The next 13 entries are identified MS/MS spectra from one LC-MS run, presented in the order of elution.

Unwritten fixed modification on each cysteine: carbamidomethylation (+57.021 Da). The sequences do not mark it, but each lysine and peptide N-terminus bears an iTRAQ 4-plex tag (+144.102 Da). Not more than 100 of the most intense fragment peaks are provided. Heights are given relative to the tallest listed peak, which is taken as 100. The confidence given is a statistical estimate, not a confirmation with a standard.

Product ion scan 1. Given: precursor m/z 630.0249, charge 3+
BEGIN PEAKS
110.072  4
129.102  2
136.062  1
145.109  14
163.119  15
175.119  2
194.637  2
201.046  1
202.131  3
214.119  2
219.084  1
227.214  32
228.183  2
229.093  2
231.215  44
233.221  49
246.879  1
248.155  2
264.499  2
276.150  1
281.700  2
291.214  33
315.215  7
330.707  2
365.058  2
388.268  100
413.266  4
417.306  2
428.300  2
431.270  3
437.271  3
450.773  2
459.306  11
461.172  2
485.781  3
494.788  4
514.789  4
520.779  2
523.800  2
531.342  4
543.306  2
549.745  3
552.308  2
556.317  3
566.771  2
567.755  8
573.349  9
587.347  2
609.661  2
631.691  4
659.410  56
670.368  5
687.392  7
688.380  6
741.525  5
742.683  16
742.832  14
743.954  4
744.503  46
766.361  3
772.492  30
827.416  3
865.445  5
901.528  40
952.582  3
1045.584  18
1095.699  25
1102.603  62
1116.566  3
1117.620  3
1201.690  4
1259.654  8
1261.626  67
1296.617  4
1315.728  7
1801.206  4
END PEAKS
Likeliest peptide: KQNLESGGVNNAPK
Estimated confidence: 0.99
Alternatives: none in contention
What each peak is:
y1 291.214
y2 388.268
y2(2+) 194.637
y3 459.306
y4 573.349
y5 687.392
y10 1116.566
b1 417.306
b3 659.410
b4 772.492
b5 901.528
b6(2+) 494.788
b7 1045.584
b8 1102.603
b9 1201.690
b10 1315.728
y4-NH3 556.317
y5-NH3 670.368
b6-H2O(2+) 485.781
b7-NH3(2+) 514.789
int VN 214.119
int NN 229.093
whole tag 145.109

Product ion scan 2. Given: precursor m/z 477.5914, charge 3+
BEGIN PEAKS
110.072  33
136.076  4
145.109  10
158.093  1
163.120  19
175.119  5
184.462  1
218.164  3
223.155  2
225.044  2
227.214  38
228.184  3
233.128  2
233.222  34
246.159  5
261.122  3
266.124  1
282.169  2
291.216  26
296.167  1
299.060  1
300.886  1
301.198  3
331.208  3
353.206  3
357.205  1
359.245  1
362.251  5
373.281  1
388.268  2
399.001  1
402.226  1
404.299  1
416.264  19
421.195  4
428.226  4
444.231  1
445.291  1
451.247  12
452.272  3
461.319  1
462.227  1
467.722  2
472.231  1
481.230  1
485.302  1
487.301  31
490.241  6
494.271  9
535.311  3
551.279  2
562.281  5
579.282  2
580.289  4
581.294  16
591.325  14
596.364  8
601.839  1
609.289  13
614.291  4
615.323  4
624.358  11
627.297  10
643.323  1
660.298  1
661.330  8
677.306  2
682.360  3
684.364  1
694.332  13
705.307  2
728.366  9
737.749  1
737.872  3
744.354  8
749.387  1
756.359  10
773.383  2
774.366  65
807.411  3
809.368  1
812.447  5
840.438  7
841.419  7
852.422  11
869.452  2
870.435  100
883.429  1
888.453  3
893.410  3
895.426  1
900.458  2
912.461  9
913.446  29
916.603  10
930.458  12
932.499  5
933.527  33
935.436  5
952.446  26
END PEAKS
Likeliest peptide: TIGAHINECK
Estimated confidence: 0.99
Alternatives: none in contention
What each peak is:
y1 291.216
y2 451.247
y3 580.289
y4 694.332
y5 807.411
b1 246.159
b2 359.245
b3 416.264
b4 487.301
b5 624.358
y3-H2O 562.281
y4-NH3 677.306
a1 218.164
a3 388.268
a5 596.364
int GAH 266.124
imm. H 110.072
whole tag 145.109

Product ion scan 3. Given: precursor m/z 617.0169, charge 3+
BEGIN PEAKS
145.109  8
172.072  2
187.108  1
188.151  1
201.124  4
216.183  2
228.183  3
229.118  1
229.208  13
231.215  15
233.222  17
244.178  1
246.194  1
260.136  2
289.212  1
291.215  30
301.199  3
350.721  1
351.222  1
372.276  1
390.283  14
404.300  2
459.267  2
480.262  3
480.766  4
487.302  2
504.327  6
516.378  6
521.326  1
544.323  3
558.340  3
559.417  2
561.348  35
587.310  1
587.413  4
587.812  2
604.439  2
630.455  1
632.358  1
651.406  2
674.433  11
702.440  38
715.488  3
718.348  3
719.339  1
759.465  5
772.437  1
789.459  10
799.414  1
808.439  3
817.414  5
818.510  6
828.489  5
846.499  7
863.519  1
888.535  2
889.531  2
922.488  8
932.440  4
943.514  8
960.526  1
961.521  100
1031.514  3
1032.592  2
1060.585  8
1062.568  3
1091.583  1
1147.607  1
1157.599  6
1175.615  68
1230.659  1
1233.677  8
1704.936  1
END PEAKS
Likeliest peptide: VKADGSDVDIGNVK
Estimated confidence: 0.99
Alternatives: none in contention
What each peak is:
y1 291.215
y2 390.283
y3 504.327
y4 561.348
y5 674.433
y6 789.459
y7 888.535
y10 1147.607
b1 244.178
b2 516.378
b3 587.413
b4 702.440
b5 759.465
b6 846.499
b7 961.521
b8 1060.585
b9 1175.615
y2-H2O 372.276
y3-NH3 487.302
y4-NH3 544.323
y6-NH3 772.437
b6-H2O 828.489
b7-H2O 943.514
b9-H2O 1157.599
a1 216.183
a3 559.417
a8 1032.592
int GN 172.072
int DI-CO 201.124
int DI 229.118
int KAD 459.267
whole tag 145.109

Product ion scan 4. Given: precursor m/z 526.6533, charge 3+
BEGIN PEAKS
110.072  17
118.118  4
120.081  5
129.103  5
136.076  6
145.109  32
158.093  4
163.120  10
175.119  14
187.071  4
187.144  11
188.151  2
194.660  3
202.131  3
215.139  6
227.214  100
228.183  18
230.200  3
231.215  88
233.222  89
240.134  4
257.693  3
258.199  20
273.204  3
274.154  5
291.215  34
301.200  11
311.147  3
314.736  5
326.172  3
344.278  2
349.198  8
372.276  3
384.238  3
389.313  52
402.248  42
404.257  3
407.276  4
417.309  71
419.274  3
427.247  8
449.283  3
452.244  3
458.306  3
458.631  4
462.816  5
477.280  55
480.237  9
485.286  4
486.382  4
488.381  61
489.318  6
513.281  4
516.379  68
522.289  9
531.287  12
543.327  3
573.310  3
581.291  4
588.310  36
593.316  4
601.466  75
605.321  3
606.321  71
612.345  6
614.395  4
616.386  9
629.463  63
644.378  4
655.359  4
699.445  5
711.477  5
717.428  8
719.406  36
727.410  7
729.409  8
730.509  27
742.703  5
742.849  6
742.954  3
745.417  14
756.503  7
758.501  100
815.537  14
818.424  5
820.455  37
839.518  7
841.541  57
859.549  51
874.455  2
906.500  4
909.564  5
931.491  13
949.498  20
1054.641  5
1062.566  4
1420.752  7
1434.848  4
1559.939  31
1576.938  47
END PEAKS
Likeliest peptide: KVLETIEKEG
Estimated confidence: 0.99
Alternatives: none in contention
What each peak is:
y3 477.280
y4 606.321
y5 719.406
y6 820.455
y7 949.498
y8 1062.566
b1 417.309
b2 516.379
b3 629.463
b4 758.501
b5 859.549
y2-H2O 187.071
y4-H2O 588.310
y7-H2O 931.491
b5-H2O 841.541
b9-H2O(2+) 742.954
a1 389.313
a2 488.381
a3 601.466
a4 730.509
int TI-CO 187.144
int TI 215.139
int EK-H2O 384.238
int EK 402.248
int EKE-H2O 513.281
int EKE 531.287
int IEKE 644.378
whole tag 145.109

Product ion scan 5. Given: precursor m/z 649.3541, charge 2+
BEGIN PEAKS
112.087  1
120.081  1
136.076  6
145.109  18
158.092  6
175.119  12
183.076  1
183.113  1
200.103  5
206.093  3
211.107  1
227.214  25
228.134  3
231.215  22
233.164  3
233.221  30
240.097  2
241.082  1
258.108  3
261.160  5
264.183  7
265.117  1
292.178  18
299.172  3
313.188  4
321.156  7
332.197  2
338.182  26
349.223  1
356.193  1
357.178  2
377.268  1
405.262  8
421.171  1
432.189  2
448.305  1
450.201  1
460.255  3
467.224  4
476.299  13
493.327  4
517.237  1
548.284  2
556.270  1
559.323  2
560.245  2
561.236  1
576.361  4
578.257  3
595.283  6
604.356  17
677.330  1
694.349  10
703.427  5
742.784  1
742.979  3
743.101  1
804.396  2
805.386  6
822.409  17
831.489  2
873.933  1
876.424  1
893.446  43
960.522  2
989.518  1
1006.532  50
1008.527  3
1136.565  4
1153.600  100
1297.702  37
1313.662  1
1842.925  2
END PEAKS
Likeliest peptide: FLAQVQEYR
Estimated confidence: 0.99
Alternatives: none in contention
What each peak is:
y1 175.119
y2 338.182
y3 467.224
y4 595.283
y5 694.349
y6 822.409
y7 893.446
y8 1006.532
b1 292.178
b2 405.262
b3 476.299
b4 604.356
b5 703.427
b6 831.489
b7 960.522
y1-NH3 158.092
y2-NH3 321.156
y3-NH3 450.201
y4-NH3 578.257
y5-NH3 677.330
y6-H2O 804.396
y6-NH3 805.386
y7-NH3 876.424
a1 264.183
a2 377.268
a3 448.305
a4 576.361
p 1297.702
int AQ 200.103
int QV 228.134
int QE-H2O 240.097
int QE 258.108
int AQV 299.172
int LAQ 313.188
int QVQ 356.193
int VQE 357.178
int QEY 421.171
imm. R-NH3 112.087
imm. F 120.081
imm. Y 136.076
whole tag 145.109

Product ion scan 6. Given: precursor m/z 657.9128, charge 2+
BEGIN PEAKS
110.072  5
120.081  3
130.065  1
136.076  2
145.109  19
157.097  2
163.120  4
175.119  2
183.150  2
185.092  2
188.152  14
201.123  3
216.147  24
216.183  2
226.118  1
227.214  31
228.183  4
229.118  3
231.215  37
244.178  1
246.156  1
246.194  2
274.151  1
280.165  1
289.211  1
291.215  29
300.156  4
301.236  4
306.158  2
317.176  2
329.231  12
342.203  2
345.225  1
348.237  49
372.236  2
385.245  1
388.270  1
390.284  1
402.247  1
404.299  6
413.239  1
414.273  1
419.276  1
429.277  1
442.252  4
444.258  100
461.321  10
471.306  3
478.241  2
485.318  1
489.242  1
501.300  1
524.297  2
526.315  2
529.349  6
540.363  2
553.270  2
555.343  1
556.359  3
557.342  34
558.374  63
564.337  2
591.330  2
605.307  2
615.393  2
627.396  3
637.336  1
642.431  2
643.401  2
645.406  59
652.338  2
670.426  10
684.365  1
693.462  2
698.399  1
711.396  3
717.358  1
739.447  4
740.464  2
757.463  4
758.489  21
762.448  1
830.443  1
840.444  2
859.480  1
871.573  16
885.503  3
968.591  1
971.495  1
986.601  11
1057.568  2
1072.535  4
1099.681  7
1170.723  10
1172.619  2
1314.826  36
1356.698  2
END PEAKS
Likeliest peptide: AIDLISPIGK
Estimated confidence: 0.99
Alternatives: none in contention
What each peak is:
y1 291.215
y2 348.237
y3 461.321
y4 558.374
y5 645.406
y6 758.489
y7 871.573
y8 986.601
y9 1099.681
b1 216.147
b2 329.231
b3 444.258
b4 557.342
b5 670.426
b6 757.463
y4-H2O 540.363
y5-H2O 627.396
y8-H2O 968.591
b6-H2O 739.447
a1 188.152
a2 301.236
a4 529.349
a5 642.431
p 1314.826
int SP-CO 157.097
int SP 185.092
int IS 201.123
int ID 229.118
int IDL 342.203
whole tag 145.109

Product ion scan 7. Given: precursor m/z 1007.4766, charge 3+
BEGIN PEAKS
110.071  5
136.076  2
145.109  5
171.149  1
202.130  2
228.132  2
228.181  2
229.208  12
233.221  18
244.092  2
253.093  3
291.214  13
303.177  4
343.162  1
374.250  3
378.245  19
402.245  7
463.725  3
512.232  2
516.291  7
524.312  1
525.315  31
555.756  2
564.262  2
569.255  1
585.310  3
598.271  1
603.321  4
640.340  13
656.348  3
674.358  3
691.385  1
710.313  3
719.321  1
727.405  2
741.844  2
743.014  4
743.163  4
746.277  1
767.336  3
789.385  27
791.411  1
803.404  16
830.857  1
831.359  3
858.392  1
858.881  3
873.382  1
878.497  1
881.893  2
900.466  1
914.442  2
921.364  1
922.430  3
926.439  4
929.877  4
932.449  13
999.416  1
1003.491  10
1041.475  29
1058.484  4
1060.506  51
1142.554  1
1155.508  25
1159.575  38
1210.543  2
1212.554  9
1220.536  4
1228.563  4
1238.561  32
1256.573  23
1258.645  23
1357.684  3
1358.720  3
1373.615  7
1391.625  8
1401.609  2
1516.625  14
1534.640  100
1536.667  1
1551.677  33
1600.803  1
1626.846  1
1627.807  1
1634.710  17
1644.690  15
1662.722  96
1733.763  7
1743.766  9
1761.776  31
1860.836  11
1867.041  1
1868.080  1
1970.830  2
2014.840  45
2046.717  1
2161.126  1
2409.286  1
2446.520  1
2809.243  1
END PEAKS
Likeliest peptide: GTVNSADHDNTYDQVVVGAEYDFSK via the M+1 peak
Estimated confidence: 0.90
Alternatives: none in contention
What each peak is:
y1 291.214
y2 378.245
y3 525.315
y4 640.340
y5 803.404
y6 932.449
y7 1003.491
y8 1060.506
y9 1159.575
y10 1258.645
y13 1600.803
b1 202.130
b2 303.177
b3 402.245
b4 516.291
b5 603.321
b6 674.358
b7 789.385
b8 926.439
b8(2+) 463.725
b9 1041.475
b10 1155.508
b11 1256.573
b12(2+) 710.313
b13 1534.640
b14 1662.722
b15 1761.776
b16 1860.836
y6-H2O 914.442
y9-NH3 1142.554
b5-H2O 585.310
b6-H2O 656.348
b9-H2O(2+) 512.232
b10-H2O(2+) 569.255
b11-H2O 1238.561
b12-H2O 1401.609
b13-H2O 1516.625
b14-H2O 1644.690
b15-H2O 1743.766
b16-NH3(2+) 922.430
a3 374.250
a11 1228.563
a14 1634.710
int QV 228.132
int DQ 244.092
int DH 253.093
int DQV 343.162
imm. H 110.071
imm. Y 136.076
whole tag 145.109

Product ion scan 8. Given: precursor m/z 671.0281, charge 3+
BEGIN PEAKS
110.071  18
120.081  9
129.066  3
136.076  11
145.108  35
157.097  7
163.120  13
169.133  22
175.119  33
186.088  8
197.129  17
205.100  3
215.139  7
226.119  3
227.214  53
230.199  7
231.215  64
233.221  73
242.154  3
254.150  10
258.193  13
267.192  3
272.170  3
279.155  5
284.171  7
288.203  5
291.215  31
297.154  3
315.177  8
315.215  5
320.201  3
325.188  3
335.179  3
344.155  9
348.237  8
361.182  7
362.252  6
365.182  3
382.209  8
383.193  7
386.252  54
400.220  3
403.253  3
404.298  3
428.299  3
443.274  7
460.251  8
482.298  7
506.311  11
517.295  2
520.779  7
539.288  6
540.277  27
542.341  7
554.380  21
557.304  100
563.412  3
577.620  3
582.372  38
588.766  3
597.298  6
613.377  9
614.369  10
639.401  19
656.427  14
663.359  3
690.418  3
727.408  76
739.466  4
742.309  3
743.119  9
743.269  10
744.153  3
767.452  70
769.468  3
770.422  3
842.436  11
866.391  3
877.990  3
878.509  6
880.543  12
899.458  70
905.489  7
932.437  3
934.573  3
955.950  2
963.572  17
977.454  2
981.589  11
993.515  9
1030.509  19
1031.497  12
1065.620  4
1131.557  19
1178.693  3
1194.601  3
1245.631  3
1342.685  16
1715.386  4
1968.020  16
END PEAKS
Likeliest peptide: IQPVGQLTMGDGIPVGER
Estimated confidence: 0.99
Alternatives: none in contention
What each peak is:
y1 175.119
y3 361.182
y4 460.251
y5 557.304
y5(2+) 279.155
y7 727.408
y8 842.436
y9 899.458
b1 258.193
b2 386.252
b4 582.372
b6 767.452
b7 880.543
b8 981.589
y3-NH3 344.155
y5-H2O 539.288
y5-NH3 540.277
b8-H2O 963.572
a1 230.199
a4 554.380
int VG 157.097
int PV-CO 169.133
int GQ 186.088
int PV 197.129
int LT 215.139
int QP 226.119
int PVG 254.150
int QPV 325.188
int QPVG 382.209
int DGIP 383.193
int GQLT 400.220
whole tag 145.108

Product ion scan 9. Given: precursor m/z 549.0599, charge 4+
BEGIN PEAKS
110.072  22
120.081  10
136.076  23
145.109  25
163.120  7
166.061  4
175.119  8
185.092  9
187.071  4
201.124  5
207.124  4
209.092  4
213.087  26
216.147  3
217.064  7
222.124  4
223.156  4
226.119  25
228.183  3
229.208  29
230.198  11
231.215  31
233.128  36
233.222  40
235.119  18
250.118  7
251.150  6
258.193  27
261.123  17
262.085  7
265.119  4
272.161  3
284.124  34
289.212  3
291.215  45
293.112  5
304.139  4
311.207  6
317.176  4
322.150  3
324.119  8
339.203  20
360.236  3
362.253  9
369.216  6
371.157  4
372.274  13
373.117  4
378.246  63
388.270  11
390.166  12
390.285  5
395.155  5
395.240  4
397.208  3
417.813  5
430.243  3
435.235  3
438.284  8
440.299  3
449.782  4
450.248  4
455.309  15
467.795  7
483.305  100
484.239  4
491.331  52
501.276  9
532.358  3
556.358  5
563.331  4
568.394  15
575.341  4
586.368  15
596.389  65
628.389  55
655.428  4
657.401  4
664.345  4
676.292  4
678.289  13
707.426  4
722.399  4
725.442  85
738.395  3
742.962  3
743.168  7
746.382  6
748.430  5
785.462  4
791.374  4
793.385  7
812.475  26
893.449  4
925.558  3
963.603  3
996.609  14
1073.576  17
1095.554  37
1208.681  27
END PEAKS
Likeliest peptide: LPQLPYEPDALSPHLSK
Estimated confidence: 0.99
Alternatives: none in contention
What each peak is:
y1 291.215
y2 378.246
y3 491.331
y4 628.389
y5 725.442
y6 812.475
y7 925.558
y10 1208.681
b1 258.193
b3 483.305
b4 596.389
y2-H2O 360.236
y5-H2O 707.426
a1 230.198
a3 455.309
a4 568.394
int SP 185.092
int DA 187.071
int LS 201.124
int PH-CO 207.124
int PD 213.087
int HL-CO 223.156
int PQ 226.119
int PY-CO 233.128
int PH 235.119
int HL 251.150
int PY 261.123
int YE-CO 265.119
int ALS 272.161
int PDA 284.124
int YE 293.112
int SPH-H2O 304.139
int SPH 322.150
int PQL 339.203
int ALSP 369.216
int PYE 390.166
int PDAL 397.208
int LSPH 435.235
int PDALS 484.239
imm. H 110.072
imm. Y 136.076
whole tag 145.109

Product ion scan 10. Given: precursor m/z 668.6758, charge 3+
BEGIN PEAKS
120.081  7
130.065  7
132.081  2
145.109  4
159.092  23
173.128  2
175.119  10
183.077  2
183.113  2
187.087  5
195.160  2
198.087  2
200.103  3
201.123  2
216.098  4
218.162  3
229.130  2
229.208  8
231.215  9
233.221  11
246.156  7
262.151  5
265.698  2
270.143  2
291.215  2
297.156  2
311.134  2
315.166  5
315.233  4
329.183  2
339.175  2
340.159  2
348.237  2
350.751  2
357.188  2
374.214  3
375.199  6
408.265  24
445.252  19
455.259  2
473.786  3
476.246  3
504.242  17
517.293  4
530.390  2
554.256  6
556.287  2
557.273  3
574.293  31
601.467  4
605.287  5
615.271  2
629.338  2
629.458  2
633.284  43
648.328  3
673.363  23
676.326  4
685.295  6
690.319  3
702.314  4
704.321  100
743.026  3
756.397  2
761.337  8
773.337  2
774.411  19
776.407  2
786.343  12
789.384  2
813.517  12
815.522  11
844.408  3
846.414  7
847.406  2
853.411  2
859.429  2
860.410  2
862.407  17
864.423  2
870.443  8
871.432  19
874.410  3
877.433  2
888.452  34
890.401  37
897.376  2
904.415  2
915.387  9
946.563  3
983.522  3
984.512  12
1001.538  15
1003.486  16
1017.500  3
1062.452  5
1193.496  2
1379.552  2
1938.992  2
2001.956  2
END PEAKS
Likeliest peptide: TEEEAWLLNTVEAQAR
Estimated confidence: 0.99
Alternatives: none in contention
What each peak is:
y1 175.119
y3 374.214
y4 445.252
y5 574.293
y6 673.363
y7 774.411
y8 888.452
y9 1001.538
b1 246.156
b2 375.199
b3 504.242
b4 633.284
b5 704.321
b6 890.401
b7 1003.486
y2-NH3 229.130
y5-H2O 556.287
y5-NH3 557.273
y7-H2O 756.397
y8-H2O 870.443
y8-NH3 871.432
y9-H2O 983.522
y9-NH3 984.512
b2-H2O 357.188
b4-H2O 615.271
a1 218.162
a3 476.246
a4 605.287
a5 676.326
a6 862.407
int TV-CO 173.128
int TV-H2O 183.113
int NT-H2O 198.087
int AQ 200.103
int TV 201.123
int NT 216.098
int NTV-H2O 297.156
int NTV 315.166
int LNT 329.183
imm. W 159.092
whole tag 145.109

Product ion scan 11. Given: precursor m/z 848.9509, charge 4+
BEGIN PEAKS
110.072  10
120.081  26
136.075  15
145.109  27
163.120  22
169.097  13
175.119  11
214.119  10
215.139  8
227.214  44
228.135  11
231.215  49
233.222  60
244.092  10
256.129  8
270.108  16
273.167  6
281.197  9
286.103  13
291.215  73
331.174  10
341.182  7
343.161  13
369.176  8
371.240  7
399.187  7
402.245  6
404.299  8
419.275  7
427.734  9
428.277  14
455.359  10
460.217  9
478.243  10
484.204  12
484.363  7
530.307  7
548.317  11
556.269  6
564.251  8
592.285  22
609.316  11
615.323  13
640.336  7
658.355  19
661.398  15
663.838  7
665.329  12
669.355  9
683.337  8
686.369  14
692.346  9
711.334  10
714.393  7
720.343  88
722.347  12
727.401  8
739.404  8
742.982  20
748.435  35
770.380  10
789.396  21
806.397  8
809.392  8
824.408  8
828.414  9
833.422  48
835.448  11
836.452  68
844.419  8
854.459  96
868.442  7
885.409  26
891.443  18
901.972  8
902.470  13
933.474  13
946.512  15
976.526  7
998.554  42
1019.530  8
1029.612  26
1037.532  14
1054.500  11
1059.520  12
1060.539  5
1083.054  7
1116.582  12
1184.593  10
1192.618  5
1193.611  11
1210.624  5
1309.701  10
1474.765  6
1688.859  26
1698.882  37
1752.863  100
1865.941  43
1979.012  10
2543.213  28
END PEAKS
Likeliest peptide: ADFNQILTPGDVDGGIINVVNEIPAGSNHK
Estimated confidence: 0.90
Alternatives: none in contention
What each peak is:
y1 291.215
y2 428.277
y5 686.369
y7 854.459
y7(2+) 427.734
y10 1210.624
y11 1309.701
b2 331.174
b3 478.243
b4 592.285
b5 720.343
b6 833.422
b7 946.512
y6-H2O 739.404
y7-H2O 836.452
y10-H2O 1192.618
y10-NH3 1193.611
y21-NH3(2+) 1116.582
b10-NH3 1184.593
a5 692.346
int GGI 228.135
int TPG 256.129
int PGD 270.108
int VNE 343.161
int PGDV 369.176
int PGDVD 484.204
int PAGSNH 564.251
imm. H 110.072
imm. F 120.081
whole tag 145.109

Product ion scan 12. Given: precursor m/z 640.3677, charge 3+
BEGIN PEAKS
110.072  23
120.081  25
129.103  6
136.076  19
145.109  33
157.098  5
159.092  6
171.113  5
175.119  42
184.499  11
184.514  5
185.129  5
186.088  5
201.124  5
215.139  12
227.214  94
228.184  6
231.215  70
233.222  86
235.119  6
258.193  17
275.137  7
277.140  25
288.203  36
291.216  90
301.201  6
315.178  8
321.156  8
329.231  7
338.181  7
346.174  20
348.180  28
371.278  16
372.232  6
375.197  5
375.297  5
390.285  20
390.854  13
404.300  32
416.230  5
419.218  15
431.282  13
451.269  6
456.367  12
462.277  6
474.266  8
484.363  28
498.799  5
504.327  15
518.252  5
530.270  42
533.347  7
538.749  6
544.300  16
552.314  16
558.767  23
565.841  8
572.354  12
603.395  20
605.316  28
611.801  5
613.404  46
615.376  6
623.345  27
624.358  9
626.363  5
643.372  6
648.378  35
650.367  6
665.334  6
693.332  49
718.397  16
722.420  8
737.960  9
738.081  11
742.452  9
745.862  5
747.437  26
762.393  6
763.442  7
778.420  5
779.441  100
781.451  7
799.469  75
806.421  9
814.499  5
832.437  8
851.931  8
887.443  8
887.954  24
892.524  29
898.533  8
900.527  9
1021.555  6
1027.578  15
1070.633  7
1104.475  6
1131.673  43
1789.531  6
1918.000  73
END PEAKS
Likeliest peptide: ILLEEGVEIGVATIYR
Estimated confidence: 0.99
Alternatives: none in contention
What each peak is:
y1 175.119
y2 338.181
y3 451.269
y4 552.314
y5 623.345
y6 722.420
y7 779.441
y8 892.524
b1 258.193
b2 371.278
b3 484.363
b4 613.404
b5 742.452
b6 799.469
b7 898.533
b8 1027.578
y2-NH3 321.156
b6-H2O 781.451
a3 456.367
imm. Y 136.076
whole tag 145.109
Probably co-isolated: NVGDYLQVGQVVNVK (3+, m/z 640.70): y1 291.216, y2 390.285, y3 504.327, b4 530.270, y4 603.395, b5 693.332, b6 806.421

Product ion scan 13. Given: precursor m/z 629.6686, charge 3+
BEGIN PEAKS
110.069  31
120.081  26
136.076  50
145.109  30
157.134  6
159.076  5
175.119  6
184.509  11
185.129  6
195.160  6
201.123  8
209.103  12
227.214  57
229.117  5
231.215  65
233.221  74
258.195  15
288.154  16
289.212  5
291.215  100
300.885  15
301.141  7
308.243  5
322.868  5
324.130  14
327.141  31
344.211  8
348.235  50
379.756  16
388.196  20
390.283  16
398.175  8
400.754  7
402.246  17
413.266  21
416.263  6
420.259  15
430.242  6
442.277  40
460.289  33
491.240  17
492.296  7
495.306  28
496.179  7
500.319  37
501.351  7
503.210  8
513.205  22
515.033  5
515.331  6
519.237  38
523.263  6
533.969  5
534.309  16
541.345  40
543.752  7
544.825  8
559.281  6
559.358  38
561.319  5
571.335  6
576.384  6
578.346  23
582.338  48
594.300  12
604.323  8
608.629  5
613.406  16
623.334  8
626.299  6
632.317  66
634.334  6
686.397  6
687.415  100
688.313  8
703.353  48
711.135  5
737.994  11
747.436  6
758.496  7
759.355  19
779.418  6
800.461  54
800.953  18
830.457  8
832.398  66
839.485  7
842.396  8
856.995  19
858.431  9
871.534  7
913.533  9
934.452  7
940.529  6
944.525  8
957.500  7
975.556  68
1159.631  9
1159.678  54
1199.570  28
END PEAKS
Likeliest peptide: ITTVQLAIDYINAHNG
Estimated confidence: 0.90
Alternatives: none in contention
What each peak is:
y3 327.141
y4 398.175
b1 258.195
b3 460.289
b4 559.358
b5 687.415
b7 871.534
b3-H2O 442.277
b4-H2O 541.345
imm. H 110.069
imm. Y 136.076
whole tag 145.109

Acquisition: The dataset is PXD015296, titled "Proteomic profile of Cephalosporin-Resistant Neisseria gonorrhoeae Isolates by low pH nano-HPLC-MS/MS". Taxon: Neisseria gonorrhoeae. The study compares the whole-cell proteomes of three extended-spectrum cephalosporin-resistant Neisseria gonorrhoeae clinical isolates with the susceptible reference strain ATCC 49226 to explore resistance mechanisms. All four strains were labelled with iTRAQ 4plex, mixed, and fractionated by high-pH reversed-phase chromatography before low-pH nano-LC-MS/MS. Conditions of this sample: material: cells; medium: GC agar; time: 20 h growth; extract: whole-cell lysate, tryptic peptides; itraq channels: reference strain ATCC 49226 (114) and three cephalosporin-resistant clinical isolates (115, 116, 117). enzyme=trypsin. Data acquired on Q Exactive.